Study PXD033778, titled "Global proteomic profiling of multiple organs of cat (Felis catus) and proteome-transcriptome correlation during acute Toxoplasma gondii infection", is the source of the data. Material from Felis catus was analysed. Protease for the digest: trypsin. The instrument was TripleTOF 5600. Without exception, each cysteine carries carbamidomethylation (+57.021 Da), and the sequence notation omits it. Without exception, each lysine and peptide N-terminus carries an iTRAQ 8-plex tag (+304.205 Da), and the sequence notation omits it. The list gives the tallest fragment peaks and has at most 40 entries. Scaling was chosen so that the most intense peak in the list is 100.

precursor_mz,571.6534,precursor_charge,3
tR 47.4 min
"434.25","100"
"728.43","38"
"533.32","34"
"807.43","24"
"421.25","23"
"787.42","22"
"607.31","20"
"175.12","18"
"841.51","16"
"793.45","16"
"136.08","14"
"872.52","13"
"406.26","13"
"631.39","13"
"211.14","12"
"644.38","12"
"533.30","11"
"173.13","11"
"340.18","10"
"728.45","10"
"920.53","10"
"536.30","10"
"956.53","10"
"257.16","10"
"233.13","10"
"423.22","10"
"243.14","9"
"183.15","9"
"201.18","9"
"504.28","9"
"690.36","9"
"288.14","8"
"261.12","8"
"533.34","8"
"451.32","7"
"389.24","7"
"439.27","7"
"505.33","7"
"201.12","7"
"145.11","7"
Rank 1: EVPYLTVADFVR
Chance of being right: 99%
Modifications: only the fixed ones
Chemical formula: C73[13C]7H125N18[15N]O22
Monoisotopic mass: 1711.9452 Da
Mass error: -4.0 ppm
Share of listed intensity explained: 54%
Backbone bonds with an ion: 7 of 11
Protein match: Protein kinase domain-containing protein (PEAK1, A0ABI7YG01)
Protein positions: 1464-1475
Measured neutral mass: 1711.938 Da
Order taken from the database: P3-Y4, T6-V7, A8-D9, F10-V11
Fragment annotation:
y1 175.12
y3 421.25
y5 607.31
y7 807.43
y8 920.53
b1 434.25
b2 533.32
b4 793.45
y2-NH3 257.16
a1 406.26
a2 505.33
int. TV-CO 173.13
int. TV 201.12
int. PY-CO 233.13
int. PY 261.12
immonium Y 136.08